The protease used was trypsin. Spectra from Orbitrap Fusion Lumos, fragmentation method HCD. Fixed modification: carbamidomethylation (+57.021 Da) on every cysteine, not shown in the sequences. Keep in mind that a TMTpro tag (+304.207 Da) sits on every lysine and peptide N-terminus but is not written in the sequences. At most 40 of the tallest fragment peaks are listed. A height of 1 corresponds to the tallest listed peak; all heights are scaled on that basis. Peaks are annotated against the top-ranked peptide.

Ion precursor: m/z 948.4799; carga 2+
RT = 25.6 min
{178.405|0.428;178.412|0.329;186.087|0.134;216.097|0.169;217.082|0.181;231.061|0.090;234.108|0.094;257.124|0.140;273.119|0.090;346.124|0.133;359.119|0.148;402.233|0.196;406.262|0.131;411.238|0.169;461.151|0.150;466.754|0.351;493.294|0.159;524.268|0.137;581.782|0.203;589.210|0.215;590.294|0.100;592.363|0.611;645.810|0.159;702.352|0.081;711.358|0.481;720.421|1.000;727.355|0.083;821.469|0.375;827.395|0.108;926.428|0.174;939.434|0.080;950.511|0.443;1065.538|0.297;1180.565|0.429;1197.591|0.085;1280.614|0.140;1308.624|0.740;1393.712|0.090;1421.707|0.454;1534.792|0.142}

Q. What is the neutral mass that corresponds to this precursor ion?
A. M = (m/z − 1.00728) × 2 = 1894.945 Da.

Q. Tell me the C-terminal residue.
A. Residue: serine (S).

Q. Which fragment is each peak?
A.
internal-GQ 186.09
y2-18 216.10
y2-17 217.08
internal-DD 231.06
y2 234.11
internal-AGQ 257.12
y3-18 273.12
internal-TED 346.12
internal-DDQ 359.12
b1 406.26
internal-TEDD 461.15
b2 493.29
b3 592.36
b4 720.42
b5 821.47
b6 950.51
b7 1065.54
b8 1180.57
b9 1308.62
a10 1393.71
b10 1421.71
b11 1534.79

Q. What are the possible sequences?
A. TSVQTEDDQLIAGQS
Probability correct: 0.99

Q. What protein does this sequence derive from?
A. Catenin alpha-1 (CTNNA1, P35221), residues 654 to 668; number of other genes with the same peptide: 1.

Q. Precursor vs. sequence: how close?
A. Theory gives m/z 948.4795; the error is then +0.4 ppm.

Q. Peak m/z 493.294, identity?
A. The peak at m/z 493.294 is the ion b2, which here means the first 2 residues (TS), charge 1+.

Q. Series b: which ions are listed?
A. b1, b2, b3, b4, b5, b6, b7, b8, b9, b10 and b11.